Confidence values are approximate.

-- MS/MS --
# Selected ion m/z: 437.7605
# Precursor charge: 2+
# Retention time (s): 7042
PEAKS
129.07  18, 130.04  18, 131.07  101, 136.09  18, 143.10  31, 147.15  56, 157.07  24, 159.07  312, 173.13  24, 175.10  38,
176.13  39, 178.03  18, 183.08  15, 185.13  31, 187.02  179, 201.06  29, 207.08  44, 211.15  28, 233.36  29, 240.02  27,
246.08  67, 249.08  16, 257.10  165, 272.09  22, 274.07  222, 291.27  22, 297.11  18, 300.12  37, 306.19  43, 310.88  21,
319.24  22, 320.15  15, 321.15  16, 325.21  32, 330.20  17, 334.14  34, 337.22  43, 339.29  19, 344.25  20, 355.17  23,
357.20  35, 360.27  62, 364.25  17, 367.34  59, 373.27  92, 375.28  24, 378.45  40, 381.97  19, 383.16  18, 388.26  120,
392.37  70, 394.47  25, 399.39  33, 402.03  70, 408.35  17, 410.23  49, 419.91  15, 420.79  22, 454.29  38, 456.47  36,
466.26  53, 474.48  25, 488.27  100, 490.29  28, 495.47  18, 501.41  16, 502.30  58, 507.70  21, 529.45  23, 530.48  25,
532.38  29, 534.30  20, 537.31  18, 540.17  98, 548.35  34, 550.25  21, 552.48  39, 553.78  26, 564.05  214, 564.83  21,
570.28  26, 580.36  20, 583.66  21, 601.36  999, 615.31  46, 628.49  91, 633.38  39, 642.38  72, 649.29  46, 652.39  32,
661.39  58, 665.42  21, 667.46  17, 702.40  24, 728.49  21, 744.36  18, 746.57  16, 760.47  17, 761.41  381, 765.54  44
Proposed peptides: {"IC[Carbamidomethyl]LDIIK": "75%", "IC[Carbamidomethyl]LDILK": "25%"}
Neutral mass: 873.506 Da
Assigned peaks (first sequence): {"y(1)": 147.15, "a(2)": 246.08, "b(2)-NH3": 257.10, "b(2)": 274.07, "y(3)": 373.27, "y(4)": 488.27, "b(4)": 502.30, "y(5)": 601.36, "b(5)": 615.31, "b(6)": 728.49, "y(6)": 761.41}

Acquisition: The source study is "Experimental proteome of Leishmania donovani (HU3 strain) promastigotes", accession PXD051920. Organism of origin: Leishmania donovani. The sample: strain: HU3; material: promastigote cells; time: mid-logarithmic growth phase; medium: RPMI with 10% fetal bovine serum and hemin. The proteins underwent trypsin digestion. The data come from LTQ Orbitrap Velos. MS2 resolution: low (0.5 m/z tolerance).